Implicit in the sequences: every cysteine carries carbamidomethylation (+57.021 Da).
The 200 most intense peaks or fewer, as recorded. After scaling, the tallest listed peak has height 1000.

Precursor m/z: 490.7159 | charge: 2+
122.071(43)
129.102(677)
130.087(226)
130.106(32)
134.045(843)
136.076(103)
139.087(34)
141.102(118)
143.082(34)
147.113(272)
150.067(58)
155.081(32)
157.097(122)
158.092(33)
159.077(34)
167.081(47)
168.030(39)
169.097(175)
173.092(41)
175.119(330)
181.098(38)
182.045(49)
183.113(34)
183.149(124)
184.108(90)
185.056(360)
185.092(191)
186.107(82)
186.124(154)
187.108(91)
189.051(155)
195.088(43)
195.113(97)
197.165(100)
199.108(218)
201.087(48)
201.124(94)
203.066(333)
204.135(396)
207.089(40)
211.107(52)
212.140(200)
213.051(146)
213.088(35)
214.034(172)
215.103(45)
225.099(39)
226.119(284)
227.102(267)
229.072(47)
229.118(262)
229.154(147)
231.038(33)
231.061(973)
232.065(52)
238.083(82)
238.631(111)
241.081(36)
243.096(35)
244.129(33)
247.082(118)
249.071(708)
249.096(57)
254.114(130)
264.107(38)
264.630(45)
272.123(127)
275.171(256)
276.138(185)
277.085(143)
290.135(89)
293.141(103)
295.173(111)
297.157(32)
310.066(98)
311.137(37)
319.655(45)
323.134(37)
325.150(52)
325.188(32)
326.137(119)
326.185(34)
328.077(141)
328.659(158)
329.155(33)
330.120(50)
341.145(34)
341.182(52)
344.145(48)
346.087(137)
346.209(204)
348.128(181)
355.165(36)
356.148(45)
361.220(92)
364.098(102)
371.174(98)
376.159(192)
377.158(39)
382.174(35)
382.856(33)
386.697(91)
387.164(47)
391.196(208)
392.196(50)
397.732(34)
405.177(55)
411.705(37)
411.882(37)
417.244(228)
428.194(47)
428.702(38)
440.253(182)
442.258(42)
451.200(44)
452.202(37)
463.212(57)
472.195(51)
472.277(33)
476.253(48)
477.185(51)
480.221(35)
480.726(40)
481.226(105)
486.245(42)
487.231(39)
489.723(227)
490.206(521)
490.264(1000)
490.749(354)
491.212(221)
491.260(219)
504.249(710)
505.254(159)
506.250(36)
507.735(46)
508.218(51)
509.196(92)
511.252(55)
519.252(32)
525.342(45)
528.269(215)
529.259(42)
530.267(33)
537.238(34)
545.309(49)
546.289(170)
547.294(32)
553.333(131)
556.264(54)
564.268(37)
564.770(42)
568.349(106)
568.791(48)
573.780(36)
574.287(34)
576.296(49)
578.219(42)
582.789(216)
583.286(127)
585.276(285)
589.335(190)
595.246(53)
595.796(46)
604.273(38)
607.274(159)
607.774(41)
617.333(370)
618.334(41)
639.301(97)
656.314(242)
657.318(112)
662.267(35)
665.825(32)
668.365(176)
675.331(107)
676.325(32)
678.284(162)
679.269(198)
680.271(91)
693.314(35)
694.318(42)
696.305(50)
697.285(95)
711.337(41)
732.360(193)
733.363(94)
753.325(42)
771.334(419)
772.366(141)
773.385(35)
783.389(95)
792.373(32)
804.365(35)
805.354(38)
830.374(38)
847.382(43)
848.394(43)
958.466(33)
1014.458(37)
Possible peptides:
1) KM(ox)EVIDDD (confidence 99%)
Molecular formula: C39H65N9O18S
Matched intensity: 24%
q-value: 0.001
Observed mass: 979.417 Da
Fragment matches:
ion	m/z
y1	134.045
b2-CH4SO	212.140
y2-H2O	231.061
y2-H2O+i	232.065
y2	249.071
b2	276.138
b3-CH4SO	341.182
int(IDD)	344.145
y3-H2O	346.087
y3	364.098
b3	405.177
b4-CH4SO	440.253
a4	476.253
y4	477.185
b4	504.249
b4+i	505.254
b5-CH4SO	553.333
a5	589.335
b5	617.333
b5+i	618.334
b6-CH4SO	668.365
b6	732.360
b6+i	733.363
b7-CH4SO	783.389
b7	847.382

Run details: The sample is from Bos taurus. Recorded for this sample: material: lens cortex (laser capture microdissected). Digest: trypsin. Spectra were recorded on Q Exactive Plus using HCD fragmentation.